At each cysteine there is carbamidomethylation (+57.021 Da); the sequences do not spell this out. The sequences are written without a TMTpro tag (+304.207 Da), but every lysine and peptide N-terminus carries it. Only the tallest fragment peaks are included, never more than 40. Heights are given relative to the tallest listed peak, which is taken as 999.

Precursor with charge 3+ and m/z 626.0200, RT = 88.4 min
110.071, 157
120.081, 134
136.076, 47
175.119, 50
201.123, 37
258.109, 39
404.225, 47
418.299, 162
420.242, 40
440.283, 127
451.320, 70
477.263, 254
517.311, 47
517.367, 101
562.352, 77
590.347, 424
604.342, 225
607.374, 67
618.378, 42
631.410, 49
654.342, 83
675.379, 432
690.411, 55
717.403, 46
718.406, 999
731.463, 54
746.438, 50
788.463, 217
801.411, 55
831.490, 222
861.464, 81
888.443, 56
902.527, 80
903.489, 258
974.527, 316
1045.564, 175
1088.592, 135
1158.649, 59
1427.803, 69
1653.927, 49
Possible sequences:
1. DGLQLAADIASLQTR - 0.99
Modified residues: only the fixed ones | Intensity explained: 74% | From protein: Vacuolar ATPase assembly protein VMA22 (Ccdc115, F7FFC1) | Order not shown by the fragments: Q13-T14
Matched peaks:
m/z 175.12: y1
m/z 201.12: internal-SL
m/z 258.11: internal-AAD
m/z 404.23: y3
m/z 420.24: b1
m/z 477.26: b2
m/z 517.31: y4
m/z 562.35: a3
m/z 590.35: b3
m/z 604.34: y5
m/z 675.38: y6
m/z 690.41: a4
m/z 718.41: b4
m/z 788.46: y7
m/z 831.49: b5
m/z 902.53: b6
m/z 903.49: y8
m/z 974.53: y9
m/z 1045.56: y10
m/z 1088.59: b8
m/z 1158.65: y11

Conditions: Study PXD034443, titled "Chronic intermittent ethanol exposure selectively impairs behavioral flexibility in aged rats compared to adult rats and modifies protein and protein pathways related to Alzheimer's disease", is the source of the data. Taxon: Rattus norvegicus. Sample details: material: hippocampus; time: aged (70 weeks old at start); tmt mix: ethanol gavage and water gavage rats; fraction: 3. Protease used: trypsin. Instrument: Q Exactive HF.